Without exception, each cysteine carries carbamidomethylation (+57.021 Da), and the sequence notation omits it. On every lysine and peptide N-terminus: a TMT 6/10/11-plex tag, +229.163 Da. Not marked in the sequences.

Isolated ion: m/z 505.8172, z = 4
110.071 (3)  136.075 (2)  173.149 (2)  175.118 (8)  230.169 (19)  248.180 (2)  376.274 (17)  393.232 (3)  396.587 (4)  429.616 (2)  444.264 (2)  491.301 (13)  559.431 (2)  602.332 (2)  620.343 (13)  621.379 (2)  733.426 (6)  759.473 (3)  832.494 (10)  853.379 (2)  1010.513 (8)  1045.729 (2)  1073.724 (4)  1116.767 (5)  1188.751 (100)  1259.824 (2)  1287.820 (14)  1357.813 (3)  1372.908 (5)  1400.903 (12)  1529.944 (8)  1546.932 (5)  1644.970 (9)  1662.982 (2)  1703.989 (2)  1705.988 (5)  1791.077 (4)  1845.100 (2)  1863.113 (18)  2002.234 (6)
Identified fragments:
ion	m/z
cleaved tag	230.17
y1+	376.27
y2+	491.30
a1+	559.43
y3-H2O+	602.33
y3+	620.34
y4+	733.43
y5+	832.49
a3+	1045.73
b3+	1073.72
b4+	1188.75
a5+	1259.82
b5+	1287.82
a6+	1372.91
b6+	1400.90
b7+	1529.94
b8+	1644.97
Call: KKEDVLEDK
Posterior probability: 0.99
Competing matches: none
PTMs: only the fixed ones; Elemental formula: C79[13C]16H162N16[15N]4O26; Matched intensity: 71%

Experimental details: The specimen is from Nematostella vectensis. Experimental condition: material: decellularized mesoglea (extracellular matrix). Enzyme: trypsin. MS used: Q Exactive.